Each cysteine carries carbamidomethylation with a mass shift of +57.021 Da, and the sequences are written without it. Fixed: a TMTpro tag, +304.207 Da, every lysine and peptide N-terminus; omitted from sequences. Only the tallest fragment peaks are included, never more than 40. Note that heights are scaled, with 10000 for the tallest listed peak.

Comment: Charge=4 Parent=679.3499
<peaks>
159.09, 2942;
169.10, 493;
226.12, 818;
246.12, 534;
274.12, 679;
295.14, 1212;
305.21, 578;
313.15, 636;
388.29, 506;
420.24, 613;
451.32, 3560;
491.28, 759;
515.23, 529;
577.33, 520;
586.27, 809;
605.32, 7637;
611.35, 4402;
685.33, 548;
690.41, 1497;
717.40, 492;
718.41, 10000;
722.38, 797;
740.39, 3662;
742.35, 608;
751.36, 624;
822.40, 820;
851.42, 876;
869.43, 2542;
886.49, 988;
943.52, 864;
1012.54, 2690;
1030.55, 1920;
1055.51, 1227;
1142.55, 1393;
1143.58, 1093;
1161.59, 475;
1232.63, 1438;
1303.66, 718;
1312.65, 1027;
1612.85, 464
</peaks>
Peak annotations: imm W at 159.09, internal PA at 169.10, internal PAG at 226.12, internal SW-CO at 246.12, internal SW at 274.12, whole tag at 305.21, internal PAGS at 313.15, b_1 at 420.24, y_1 at 451.32, b_2 at 491.28, internal PAGSMA at 515.23, a_3 at 577.33, b_3 at 605.32, y_2 at 611.35, a_4 at 690.41, b_4 at 718.41, y_3-H2O at 722.38, y_3 at 740.39, y_4-H2O at 851.42, y_4 at 869.43, b_6 at 886.49, b_7 at 943.52, b_8-H2O at 1012.54, b_8 at 1030.55, y_5 at 1055.51, y_6 at 1142.55, b_9-H2O at 1143.58, b_9 at 1161.59, b_10 at 1232.63, b_11 at 1303.66, y_8 at 1312.65
Best match: DANLPAGSMAAVGLSWEECK
Match confidence: 0.99
Other candidates: none
Mods: only the fixed ones
Calculated monoisotopic mass: 2713.3701 Da
Bond coverage: 17 of 19
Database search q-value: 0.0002
From protein: Fatty acid synthase (Fasn, P12785)
Protein's organism: Rattus norvegicus
Measured neutral mass: 2713.370 Da

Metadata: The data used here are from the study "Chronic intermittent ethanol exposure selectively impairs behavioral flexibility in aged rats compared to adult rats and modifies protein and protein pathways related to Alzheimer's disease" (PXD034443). Source species: Rattus norvegicus. Sample details: material: hippocampus; time: aged (70 weeks old at start); tmt mix: ethanol gavage and water gavage rats; fraction: 1. The digest was prepared with trypsin. Instrument for these spectra: Q Exactive HF.